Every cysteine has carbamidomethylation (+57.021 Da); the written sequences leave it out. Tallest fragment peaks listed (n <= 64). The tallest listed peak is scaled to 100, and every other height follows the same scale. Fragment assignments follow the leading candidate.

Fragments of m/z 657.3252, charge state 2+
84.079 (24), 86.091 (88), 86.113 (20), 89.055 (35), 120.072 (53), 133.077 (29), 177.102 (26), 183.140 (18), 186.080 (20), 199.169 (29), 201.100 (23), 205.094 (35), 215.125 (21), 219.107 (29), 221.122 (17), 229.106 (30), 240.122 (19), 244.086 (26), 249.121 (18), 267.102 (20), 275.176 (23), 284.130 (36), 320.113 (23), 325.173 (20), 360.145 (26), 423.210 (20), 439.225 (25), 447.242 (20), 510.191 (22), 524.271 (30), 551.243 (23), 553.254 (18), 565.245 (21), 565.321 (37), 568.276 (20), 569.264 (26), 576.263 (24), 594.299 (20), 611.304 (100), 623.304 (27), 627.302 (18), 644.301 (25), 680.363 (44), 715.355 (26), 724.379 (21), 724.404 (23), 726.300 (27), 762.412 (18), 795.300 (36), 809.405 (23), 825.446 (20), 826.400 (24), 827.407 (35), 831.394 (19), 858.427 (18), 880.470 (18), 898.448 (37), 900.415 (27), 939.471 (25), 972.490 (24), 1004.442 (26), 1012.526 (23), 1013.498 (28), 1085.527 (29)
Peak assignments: -
Leading candidate: unassigned
Measured neutral mass: 1312.636 Da

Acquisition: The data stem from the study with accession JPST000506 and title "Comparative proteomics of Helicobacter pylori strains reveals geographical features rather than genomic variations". Proteins were proteolysed with trypsin.